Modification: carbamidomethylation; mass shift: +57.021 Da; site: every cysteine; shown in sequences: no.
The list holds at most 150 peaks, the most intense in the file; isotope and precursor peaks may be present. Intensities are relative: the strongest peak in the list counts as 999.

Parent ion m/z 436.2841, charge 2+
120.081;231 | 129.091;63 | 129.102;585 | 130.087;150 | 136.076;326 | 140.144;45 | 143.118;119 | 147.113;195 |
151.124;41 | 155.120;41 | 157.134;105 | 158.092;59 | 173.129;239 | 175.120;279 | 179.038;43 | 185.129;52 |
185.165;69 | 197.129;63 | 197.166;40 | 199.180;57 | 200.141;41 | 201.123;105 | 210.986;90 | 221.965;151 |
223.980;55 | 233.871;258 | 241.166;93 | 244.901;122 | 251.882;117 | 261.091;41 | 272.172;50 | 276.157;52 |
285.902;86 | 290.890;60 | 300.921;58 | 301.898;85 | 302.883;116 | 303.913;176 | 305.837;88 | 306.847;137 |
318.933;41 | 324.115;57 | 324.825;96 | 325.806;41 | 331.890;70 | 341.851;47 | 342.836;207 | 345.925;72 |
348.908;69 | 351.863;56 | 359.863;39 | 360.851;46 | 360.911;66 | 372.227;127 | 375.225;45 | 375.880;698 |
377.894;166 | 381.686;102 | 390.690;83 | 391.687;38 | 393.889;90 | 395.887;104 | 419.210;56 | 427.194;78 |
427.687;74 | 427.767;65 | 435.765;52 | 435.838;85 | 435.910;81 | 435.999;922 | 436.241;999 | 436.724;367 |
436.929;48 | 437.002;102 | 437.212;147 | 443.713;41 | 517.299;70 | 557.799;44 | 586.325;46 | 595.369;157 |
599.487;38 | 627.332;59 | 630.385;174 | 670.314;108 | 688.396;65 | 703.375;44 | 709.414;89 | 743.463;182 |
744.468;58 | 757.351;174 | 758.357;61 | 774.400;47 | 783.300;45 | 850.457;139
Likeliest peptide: KLIAAVEK
Confidence in the match: good, 90%
Also possible: n/a
Calculated mass: 870.5539 Da | Intensity explained: 13% | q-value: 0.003 | Observed mass: 870.554 Da
Fragment ions: 129.10 (y1-H2O), 130.09 (y1-NH3), 147.11 (y1), 276.16 (y2), 375.23 (y3), 427.77 (precursor-NH3++), 517.30 (y5), 630.39 (y6), 743.46 (y7), 744.47 (y7 isotope)

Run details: Proteolytic enzyme: trypsin. Instrument: LTQ Orbitrap Elite (fragmentation by HCD).